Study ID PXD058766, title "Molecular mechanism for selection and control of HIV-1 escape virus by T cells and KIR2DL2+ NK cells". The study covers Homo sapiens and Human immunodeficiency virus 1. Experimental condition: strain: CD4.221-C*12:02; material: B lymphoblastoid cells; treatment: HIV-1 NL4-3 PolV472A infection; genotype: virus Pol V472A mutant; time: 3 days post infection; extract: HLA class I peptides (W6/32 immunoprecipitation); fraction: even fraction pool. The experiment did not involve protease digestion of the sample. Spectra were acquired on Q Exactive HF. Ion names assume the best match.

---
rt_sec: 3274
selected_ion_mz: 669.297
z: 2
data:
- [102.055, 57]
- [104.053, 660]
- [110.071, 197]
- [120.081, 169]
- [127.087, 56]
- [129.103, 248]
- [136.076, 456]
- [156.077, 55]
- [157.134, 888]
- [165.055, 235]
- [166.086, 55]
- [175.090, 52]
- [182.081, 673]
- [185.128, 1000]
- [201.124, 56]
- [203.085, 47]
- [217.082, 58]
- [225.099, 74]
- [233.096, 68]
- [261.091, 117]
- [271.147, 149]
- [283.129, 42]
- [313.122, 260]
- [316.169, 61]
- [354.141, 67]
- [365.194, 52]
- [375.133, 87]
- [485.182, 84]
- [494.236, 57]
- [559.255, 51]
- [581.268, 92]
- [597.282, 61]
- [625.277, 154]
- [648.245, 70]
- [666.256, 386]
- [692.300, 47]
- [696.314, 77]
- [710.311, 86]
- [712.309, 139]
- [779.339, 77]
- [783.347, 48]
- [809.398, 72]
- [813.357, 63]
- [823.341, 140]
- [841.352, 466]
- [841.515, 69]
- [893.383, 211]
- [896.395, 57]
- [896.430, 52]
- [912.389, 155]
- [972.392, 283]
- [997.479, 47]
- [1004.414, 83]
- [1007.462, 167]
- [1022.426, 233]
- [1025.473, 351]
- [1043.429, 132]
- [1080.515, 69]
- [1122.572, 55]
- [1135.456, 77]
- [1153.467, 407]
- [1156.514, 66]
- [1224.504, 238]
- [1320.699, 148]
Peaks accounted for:
182.081,y1
313.122,y2
666.256,y5
779.339,y6
893.383,y7
1022.426,y8
1153.467,y9
1224.504,y10
185.128,b2
316.169,b3
559.255,b5
809.398,b7
896.430,b8
1025.473,b9
1156.514,b10
648.245,y5-H2O
1004.414,y8-H2O
1135.456,y9-H2O
1007.462,b9-H2O
157.134,a2
997.479,a9
175.090,internal AM-CO
203.085,internal AM
217.082,internal SE
225.099,internal HS
233.096,internal ME-CO
261.091,internal ME
354.141,internal HSE
365.194,internal NIH
375.133,internal MEN
485.182,internal HSEM
494.236,internal ENIH
102.055,imm. E
104.053,imm. M
110.071,imm. H
136.076,imm. Y
What it could be:
#1 IAMENIHSEMY (prob. 99%)
Modified residues: none | Monoisotopic mass: 1336.5792 Da | Share of listed intensity explained: 69% | Cleavages seen: 10 of 10 | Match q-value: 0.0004 | Source protein: Ribonucleoside-diphosphate reductase subunit M2 (RRM2, P31350) | Location: 166-176 | Precursor neutral mass: 1336.579 Da | Stretches of unproven order: none